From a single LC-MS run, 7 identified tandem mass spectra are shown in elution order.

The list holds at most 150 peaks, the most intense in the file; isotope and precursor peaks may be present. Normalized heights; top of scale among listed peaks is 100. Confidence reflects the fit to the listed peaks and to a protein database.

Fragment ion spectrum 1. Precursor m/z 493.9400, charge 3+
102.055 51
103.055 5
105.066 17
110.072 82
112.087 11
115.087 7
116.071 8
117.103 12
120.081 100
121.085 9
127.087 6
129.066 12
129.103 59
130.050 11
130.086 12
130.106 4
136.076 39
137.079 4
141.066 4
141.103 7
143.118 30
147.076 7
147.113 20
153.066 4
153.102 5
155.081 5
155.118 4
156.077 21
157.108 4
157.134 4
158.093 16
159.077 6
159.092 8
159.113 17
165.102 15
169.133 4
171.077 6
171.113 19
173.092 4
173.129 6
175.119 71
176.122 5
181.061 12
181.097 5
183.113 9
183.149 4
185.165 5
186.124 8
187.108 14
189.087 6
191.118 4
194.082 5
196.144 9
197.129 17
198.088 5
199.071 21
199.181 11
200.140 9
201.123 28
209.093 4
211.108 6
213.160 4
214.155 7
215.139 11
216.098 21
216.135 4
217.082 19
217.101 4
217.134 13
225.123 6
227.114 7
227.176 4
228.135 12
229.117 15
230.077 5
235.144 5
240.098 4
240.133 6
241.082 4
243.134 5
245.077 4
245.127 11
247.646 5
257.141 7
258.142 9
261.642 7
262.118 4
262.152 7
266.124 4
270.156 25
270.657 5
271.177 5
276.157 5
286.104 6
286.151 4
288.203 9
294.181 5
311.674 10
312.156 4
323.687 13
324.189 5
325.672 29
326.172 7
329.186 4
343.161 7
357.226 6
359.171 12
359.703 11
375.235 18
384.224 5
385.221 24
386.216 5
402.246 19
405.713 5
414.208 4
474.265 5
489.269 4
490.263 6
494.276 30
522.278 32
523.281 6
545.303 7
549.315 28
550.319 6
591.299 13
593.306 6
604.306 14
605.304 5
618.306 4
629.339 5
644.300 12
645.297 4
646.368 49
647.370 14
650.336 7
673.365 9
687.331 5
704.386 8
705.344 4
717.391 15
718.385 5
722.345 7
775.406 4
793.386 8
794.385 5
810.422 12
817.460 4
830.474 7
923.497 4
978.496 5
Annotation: 120.081 [b2-NH3^2]; 110.072 [imm. H]; 175.119 [y1]; 102.055 [imm. E]; 522.278 [b4]; 325.672 [b5^2]; 385.221 [b3]; 375.235 [y3]; 158.093 [y1-NH3]; 717.391 [y6]; 604.306 [y5]; 245.127 [y2-NH3]; 112.087 [imm. R-NH3]; 261.642 [b4^2]; 326.172 [b5^2 iso1]; 830.474 [y7]; 343.161 [int LND]; 262.152 [y2]; 650.336 [b5]; 357.226 [a3]; 523.281 [b4 iso1]; 490.263 [y4]; 176.122 [y1 iso1]; 605.304 [y5 iso1]; 157.108 [y1-H2O]
Best match: RVEHQLLNDLSR
Confidence: firm, 99%
Other candidates: none
Likely co-fragmented peptide: KSVSSESEPFNLR [z=3] - 216.135 [b2]; 288.203 [y2]; 402.246 [y3]; 489.269 [b5]; 549.315 [y4]; 618.306 [b6]; 646.368 [y5]; 705.344 [b7]; 775.406 [y6]

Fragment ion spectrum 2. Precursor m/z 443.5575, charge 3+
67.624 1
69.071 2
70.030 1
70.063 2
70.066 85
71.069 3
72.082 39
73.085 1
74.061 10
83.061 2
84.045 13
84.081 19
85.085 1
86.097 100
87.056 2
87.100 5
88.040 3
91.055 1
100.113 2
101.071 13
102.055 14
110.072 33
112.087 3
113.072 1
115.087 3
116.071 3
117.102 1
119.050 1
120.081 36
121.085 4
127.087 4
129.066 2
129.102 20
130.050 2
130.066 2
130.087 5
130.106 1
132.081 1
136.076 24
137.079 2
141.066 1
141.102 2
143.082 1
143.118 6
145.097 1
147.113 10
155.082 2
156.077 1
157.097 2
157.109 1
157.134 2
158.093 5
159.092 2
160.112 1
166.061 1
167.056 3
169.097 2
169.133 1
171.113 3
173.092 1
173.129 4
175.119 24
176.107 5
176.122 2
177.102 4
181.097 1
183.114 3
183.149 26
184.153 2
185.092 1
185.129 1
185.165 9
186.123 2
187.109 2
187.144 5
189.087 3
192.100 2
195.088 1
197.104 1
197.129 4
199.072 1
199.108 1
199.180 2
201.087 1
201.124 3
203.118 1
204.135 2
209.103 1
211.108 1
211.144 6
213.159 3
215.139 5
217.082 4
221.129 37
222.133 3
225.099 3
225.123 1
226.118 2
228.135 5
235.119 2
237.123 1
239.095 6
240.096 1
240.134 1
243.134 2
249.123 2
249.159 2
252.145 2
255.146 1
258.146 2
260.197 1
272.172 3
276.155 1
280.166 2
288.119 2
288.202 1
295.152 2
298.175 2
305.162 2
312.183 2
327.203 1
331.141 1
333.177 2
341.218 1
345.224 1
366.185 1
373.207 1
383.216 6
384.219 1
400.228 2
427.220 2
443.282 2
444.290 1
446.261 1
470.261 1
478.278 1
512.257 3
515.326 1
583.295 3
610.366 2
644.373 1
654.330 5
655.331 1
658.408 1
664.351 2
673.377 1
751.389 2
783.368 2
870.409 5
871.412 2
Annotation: 86.097 [imm. L/I]; 70.066 [imm. P]; 221.129 [a2]; 120.081 [imm. F]; 110.072 [imm. H]; 183.149 [int PL-CO]; 175.119 [y1]; 102.055 [imm. E]; 84.045 [imm. E-H2O]; 74.061 [a1]; 211.144 [int PL]; 383.216 [y3]; 870.409 [y8]; 87.100 [imm. L/I iso1]; 158.093 [y1-NH3]; 654.330 [y6]; 121.085 [imm. F iso1]; 217.082 [int SE]; 173.129 [int LS-CO]; 112.087 [imm. R-NH3]; 222.133 [a2 iso1]; 115.087 [int AA-CO]; 583.295 [y5]; 201.124 [int LS]; 71.069 [imm. P iso1]; 512.257 [y4]; 183.114 [int LS-H2O]; 189.087 [int SE-CO]; 249.123 [b2]; 298.175 [int PLS]; 184.153 [int PL-CO iso1]; 288.119 [int SEA]; 176.122 [y1 iso1]; 295.152 [y2-NH3]; 312.183 [y2]; 427.220 [int PLSE]; 871.412 [y8 iso1]; 783.368 [y7]; 280.166 [int PLS-H2O]; 173.092 [int EA-CO]; 201.087 [int EA]; 366.185 [y3-NH3]; 655.331 [y6 iso1]; 209.103 [int AH]; 199.072 [int SE-H2O]; 143.082 [int AA]; 384.219 [y3 iso1]; 157.109 [y1-H2O]
Best match: TFPLSEAAEAHR
Confidence: firm, 99%
Other candidates: none

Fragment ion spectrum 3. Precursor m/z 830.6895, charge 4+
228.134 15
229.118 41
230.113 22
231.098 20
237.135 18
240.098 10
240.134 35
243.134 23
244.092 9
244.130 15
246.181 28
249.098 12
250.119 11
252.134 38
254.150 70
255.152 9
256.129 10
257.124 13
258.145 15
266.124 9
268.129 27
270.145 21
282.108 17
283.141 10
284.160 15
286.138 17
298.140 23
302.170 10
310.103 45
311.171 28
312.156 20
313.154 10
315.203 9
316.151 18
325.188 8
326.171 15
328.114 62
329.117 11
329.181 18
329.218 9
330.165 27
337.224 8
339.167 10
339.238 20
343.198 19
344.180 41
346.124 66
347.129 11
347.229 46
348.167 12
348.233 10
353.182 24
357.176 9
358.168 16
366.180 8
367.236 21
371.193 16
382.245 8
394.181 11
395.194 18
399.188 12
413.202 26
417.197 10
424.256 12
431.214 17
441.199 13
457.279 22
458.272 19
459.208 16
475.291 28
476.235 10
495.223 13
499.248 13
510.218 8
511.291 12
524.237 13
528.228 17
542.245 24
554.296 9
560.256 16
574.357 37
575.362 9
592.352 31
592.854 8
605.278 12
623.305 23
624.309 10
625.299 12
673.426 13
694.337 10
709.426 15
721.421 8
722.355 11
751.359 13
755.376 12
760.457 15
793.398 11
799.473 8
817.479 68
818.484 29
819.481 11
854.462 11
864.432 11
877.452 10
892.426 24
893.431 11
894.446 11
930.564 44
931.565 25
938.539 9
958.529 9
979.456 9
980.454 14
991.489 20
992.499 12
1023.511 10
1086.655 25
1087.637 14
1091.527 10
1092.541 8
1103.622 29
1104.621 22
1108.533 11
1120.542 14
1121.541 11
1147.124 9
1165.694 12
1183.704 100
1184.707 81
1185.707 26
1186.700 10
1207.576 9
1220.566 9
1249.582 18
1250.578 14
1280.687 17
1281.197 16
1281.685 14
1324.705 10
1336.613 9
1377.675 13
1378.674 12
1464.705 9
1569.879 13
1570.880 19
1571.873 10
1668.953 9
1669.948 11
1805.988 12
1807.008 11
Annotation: 1183.704 [y12]; 1184.707 [y12 iso1]; 254.150 [int PGV]; 817.479 [y8]; 346.124 [int ETD]; 328.114 [int ETD-H2O]; 347.229 [y3]; 930.564 [y9]; 344.180 [b3]; 252.134 [int PTA-H2O]; 574.357 [y5]; 240.134 [int IGS-H2O]; 592.352 [y12^2]; 818.484 [y8 iso1]; 246.181 [y2]; 311.171 [int VQT-H2O]; 475.291 [y4]; 330.165 [int TDL]; 268.129 [int SPT-H2O]; 1185.707 [y12 iso2]; 413.202 [int DLSP]; 931.565 [y9 iso1]; 1086.655 [y11]; 542.245 [b5-H2O]; 298.140 [int DLS-H2O]; 457.279 [y4-H2O]; 270.145 [int PTA]; 367.236 [int PGVI]; 312.156 [int TDL-H2O]; 1570.880 [y15 iso1]; 343.198 [int GSVV]; 316.151 [int DLS]; 329.181 [int VQT]; 286.138 [int SPT]; 1280.687 [y24^2]; 371.193 [int PTAT]; 459.208 [int IETD]; 1281.197 [y24^2 iso1]; 560.256 [b5]; 326.171 [b3-H2O]; 244.130 [int GSV]; 258.145 [int IGS]; 760.457 [y7]; 495.223 [int HVEE]; 673.426 [y6]; 1569.879 [y15]; 499.248 [int PTATQ]; 424.256 [int PGVIG]; 511.291 [int PGVIGS]; 348.167 [int HVE-H2O]; 1165.694 [y12-H2O]; 1805.988 [y17]; 1108.533 [b20-H2O^2]; 347.129 [int ETD iso1]; 819.481 [y8 iso2]; 329.117 [int ETD-H2O iso1]; 1669.948 [y16 iso1]; 394.181 [int QQH]; 1571.873 [y15 iso2]; 417.197 [int TDLS]; 348.233 [y3 iso1]; 575.362 [y5 iso1]; 329.218 [y3-H2O]; 958.529 [y18-H2O^2]; 357.176 [int SPTA]; 1668.953 [y16]; 255.152 [int PGV iso1]; 382.245 [int KPGV]; 799.473 [y8-H2O]; 592.854 [y12^2 iso1]; 366.180 [int HVE]
Best match: TIETDLSPTATQQQHVEEKPGVIGSVVQTVK
Confidence: firm, 98%
Other candidates: none

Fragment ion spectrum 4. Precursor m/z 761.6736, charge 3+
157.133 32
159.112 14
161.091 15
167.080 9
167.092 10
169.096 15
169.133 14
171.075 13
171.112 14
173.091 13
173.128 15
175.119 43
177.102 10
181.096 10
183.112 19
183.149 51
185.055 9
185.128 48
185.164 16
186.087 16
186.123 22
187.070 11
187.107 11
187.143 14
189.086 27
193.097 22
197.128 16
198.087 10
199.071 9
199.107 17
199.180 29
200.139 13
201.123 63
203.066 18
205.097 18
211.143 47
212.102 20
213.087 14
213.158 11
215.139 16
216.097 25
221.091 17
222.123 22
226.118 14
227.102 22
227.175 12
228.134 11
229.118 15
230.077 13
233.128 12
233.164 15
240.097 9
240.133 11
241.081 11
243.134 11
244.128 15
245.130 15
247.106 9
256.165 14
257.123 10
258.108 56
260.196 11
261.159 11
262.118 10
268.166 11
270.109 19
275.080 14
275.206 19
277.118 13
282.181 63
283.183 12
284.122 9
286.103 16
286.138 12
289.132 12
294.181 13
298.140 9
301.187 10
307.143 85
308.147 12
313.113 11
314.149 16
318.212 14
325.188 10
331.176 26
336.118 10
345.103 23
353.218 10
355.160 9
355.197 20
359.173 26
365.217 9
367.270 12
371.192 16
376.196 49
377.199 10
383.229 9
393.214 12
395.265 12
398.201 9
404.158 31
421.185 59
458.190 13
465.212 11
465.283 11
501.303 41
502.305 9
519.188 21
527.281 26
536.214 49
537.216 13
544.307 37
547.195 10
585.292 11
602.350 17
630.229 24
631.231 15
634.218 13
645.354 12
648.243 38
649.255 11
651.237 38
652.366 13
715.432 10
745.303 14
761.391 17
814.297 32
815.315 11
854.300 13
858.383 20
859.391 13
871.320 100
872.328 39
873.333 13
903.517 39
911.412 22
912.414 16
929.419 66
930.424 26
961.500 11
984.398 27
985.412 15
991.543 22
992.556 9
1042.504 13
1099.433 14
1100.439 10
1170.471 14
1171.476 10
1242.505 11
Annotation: 871.320 [y7]; 307.143 [y2]; 929.419 [b9]; 282.181 [int PLA]; 421.185 [y3]; 258.108 [int AAD]; 536.214 [y4]; 872.328 [y7 iso1]; 651.237 [y5]; 648.243 [b6]; 814.297 [y6]; 404.158 [y3-NH3]; 984.398 [y8]; 189.086 [b2]; 930.424 [b9 iso1]; 630.229 [b6-H2O]; 345.103 [int DDN]; 911.412 [b9-H2O]; 519.188 [y4-NH3]; 858.383 [b8]; 912.414 [b9-H2O iso1]; 371.192 [int IAAD]; 286.103 [b3-H2O]; 631.231 [b6-H2O iso1]; 161.091 [a2]; 1170.471 [y10]; 1099.433 [y9]; 745.303 [b7]; 256.165 [int AIA]; 859.391 [b8 iso1]; 634.218 [y5-NH3]; 171.075 [b2-H2O]; 537.216 [y4 iso1]; 1042.504 [b10]; 854.300 [y7-NH3]; 873.333 [y7 iso2]; 286.138 [int DIG]; 289.132 [y2-H2O]; 395.265 [int PLAI]; 308.147 [y2 iso1]; 283.183 [int PLA iso1]; 336.118 [int GYD]; 1171.476 [y10 iso1]; 1100.439 [y9 iso1]; 355.160 [int QEP]
Best match: TSDSQEPLAIAADIGYDDNC(+57.02)K
Confidence: firm, 99%
Other candidates: none

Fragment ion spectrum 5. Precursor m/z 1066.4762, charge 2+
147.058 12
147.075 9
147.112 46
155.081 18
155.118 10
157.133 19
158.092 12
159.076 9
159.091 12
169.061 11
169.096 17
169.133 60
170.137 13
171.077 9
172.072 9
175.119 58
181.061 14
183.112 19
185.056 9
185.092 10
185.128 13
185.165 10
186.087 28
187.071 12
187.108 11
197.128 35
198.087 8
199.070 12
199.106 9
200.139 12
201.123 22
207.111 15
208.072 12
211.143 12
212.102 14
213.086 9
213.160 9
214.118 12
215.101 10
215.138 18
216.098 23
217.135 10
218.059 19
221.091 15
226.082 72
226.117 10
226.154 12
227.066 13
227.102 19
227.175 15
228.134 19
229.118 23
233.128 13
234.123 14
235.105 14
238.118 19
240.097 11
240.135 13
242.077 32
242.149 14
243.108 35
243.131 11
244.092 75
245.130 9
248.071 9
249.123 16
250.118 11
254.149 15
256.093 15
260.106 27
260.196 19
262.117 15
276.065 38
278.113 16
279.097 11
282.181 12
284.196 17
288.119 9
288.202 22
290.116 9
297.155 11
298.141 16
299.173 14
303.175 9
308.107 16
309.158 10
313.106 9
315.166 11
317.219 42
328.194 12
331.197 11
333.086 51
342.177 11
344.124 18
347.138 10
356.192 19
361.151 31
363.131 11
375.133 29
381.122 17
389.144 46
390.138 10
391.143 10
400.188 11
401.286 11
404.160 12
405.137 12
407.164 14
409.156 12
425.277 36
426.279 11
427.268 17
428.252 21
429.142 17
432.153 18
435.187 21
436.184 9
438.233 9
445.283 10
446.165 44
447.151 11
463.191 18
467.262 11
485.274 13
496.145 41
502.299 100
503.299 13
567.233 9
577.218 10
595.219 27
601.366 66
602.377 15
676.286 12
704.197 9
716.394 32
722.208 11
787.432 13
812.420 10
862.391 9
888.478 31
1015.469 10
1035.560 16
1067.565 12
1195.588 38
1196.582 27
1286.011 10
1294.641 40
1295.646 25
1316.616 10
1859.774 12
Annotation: 502.299 [y5]; 244.092 [b2]; 226.082 [b2-H2O]; 601.366 [y6]; 333.086 [int GC(+57.02)D]; 147.112 [y1]; 389.144 [b3-H2O]; 446.165 [b4-H2O]; 317.219 [y3]; 1294.641 [y12]; 1195.588 [y11]; 243.108 [int GQG]; 716.394 [y7]; 888.478 [y9]; 375.133 [int C(+57.02)DV]; 1196.582 [y11 iso1]; 1295.646 [y12 iso1]; 216.098 [a2]; 435.187 [int FTAD]; 428.252 [y4-NH3]; 260.196 [y2]; 356.192 [int GQGI]; 432.153 [int GC(+57.02)DV]; 427.268 [y4-H2O]; 381.122 [int YGC(+57.02)]; 1035.560 [y10]; 299.173 [int QGI]; 503.299 [y5 iso1]; 227.066 [b2-NH3]; 787.432 [y8]; 485.274 [y5-NH3]; 409.156 [int C(+57.02)FT]; 447.151 [b4-NH3]; 342.177 [int VGQG]; 722.208 [b6-NH3]; 445.283 [y4]; 391.143 [int C(+57.02)FT-H2O]; 288.119 [int TAD]
Best match: ENYGC(+57.02)DVVC(+57.02)FTADVGQGIK
Confidence: firm, 99%
Other candidates: none

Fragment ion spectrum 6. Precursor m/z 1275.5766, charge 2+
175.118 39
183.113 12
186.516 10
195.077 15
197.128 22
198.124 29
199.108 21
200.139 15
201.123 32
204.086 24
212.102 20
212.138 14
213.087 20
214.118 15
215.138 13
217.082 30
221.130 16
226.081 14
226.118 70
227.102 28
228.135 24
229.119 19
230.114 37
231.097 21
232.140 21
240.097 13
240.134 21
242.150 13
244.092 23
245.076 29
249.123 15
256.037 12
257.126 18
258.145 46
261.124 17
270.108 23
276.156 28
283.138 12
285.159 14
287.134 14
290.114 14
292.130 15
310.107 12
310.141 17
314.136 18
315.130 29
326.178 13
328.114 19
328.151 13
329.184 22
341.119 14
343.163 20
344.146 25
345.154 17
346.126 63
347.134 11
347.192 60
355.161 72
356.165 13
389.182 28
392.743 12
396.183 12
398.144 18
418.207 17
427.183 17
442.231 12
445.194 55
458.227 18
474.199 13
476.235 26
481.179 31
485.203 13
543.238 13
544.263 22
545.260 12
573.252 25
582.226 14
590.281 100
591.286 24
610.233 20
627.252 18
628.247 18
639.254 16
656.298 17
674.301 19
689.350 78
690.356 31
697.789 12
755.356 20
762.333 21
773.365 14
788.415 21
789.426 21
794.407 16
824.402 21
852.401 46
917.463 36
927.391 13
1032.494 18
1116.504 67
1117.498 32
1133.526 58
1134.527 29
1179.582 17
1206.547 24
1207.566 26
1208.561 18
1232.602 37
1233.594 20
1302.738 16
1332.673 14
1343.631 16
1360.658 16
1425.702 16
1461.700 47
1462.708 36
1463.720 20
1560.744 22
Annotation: 590.281 [y5]; 689.350 [y6]; 1116.504 [y10-NH3]; 346.126 [int ETD]; 347.192 [y3]; 1133.526 [y10]; 445.194 [int TDEV]; 1461.700 [y13]; 258.145 [y2-H2O]; 1232.602 [y11]; 917.463 [y8]; 1462.708 [y13 iso1]; 1117.498 [y10-NH3 iso1]; 690.356 [y6 iso1]; 1134.527 [y10 iso1]; 315.130 [int NEA]; 276.156 [y2]; 476.235 [y4]; 573.252 [y5-NH3]; 344.146 [int DEV]; 591.286 [y5 iso1]; 329.184 [y3-H2O]; 788.415 [y7]; 1463.720 [y13 iso2]; 343.163 [int VNE]; 328.114 [int ETD-H2O]; 458.227 [y4-H2O]; 398.144 [b4-NH3]; 627.252 [b6-H2O]; 1032.494 [y9]; 628.247 [b6-NH3]; 345.154 [int WGT]; 1360.658 [y12]; 1343.631 [y12-NH3]; 341.119 [b3-NH3]; 474.199 [int WGTE]; 442.231 [int EVVN]
Best match: GNWGTETDEVTQVTDEVVNEAEK
Confidence: firm, 99%
Other candidates: none

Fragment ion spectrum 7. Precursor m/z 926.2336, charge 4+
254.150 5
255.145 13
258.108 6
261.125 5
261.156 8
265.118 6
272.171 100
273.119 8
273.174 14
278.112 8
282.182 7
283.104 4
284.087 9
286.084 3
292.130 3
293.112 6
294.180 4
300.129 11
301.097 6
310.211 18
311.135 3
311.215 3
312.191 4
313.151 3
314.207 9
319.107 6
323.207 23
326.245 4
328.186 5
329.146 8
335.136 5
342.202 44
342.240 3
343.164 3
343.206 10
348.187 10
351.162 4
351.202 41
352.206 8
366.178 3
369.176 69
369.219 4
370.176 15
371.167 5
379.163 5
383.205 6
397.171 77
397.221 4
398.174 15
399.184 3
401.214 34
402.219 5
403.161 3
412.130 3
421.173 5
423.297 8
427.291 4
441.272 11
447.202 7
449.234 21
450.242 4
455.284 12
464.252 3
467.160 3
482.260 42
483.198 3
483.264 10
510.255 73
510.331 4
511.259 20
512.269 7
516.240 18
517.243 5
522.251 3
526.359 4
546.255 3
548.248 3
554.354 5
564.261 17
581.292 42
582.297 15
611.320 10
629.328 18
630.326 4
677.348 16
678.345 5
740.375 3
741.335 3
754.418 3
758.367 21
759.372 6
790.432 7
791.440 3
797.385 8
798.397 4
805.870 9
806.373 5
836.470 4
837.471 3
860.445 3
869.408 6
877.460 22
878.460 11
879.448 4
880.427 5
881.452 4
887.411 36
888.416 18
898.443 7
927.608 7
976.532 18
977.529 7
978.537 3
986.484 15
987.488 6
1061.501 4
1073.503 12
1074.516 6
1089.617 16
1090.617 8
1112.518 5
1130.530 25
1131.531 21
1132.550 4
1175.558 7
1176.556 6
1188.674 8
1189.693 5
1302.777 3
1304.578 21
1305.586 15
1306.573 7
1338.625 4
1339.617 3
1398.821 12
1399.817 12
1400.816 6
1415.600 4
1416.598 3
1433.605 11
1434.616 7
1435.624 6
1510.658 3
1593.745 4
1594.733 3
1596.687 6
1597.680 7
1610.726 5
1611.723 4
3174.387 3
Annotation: 397.171 [b4]; 510.255 [b5]; 369.176 [a4]; 342.202 [int DLI]; 482.260 [a5]; 581.292 [b6]; 351.202 [int PPGV]; 877.460 [y8]; 449.234 [y4]; 511.259 [b5 iso1]; 976.532 [y9]; 310.211 [int PLV]; 564.261 [y5]; 1089.617 [y10]; 677.348 [y6]; 398.174 [b4 iso1]; 370.176 [a4 iso1]; 582.297 [b6 iso1]; 1399.817 [y13 iso1]; 1398.821 [y13]; 878.460 [y8 iso1]; 611.320 [int PPGVPY]; 348.187 [y3]; 483.264 [a5 iso1]; 343.206 [int DLI iso1]; 284.087 [b3]; 314.207 [int SLL]; 1188.674 [y11]; 352.206 [int PPGV iso1]; 1090.617 [y10 iso1]; 423.297 [int PLVI]; 273.119 [int GNT]; 261.156 [y2]; 977.529 [y9 iso1]; 282.182 [int AIP]; 790.432 [y7]; 447.202 [int PYW]; 1400.816 [y13 iso2]; 678.345 [y6 iso1]; 335.136 [int NYG]; 254.150 [int PGV]; 379.163 [b4-H2O]; 294.180 [int TPL-H2O]; 312.191 [int TPL]; 326.245 [int LVI]; 450.242 [y4 iso1]; 313.151 [int NTP]; 546.255 [y5-H2O]; 311.215 [int PLV iso1]; 791.440 [y7 iso1]; 548.248 [int PYWT]; 978.537 [y9 iso2]
Best match: (-17.03)-QGDLIAIPPGVPYWTYNYGNTPLVIVSLLDTSNK
Confidence: good, 90%
Other candidates: none

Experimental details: Proteolysis was carried out with trypsin. Fragmentation | HCD.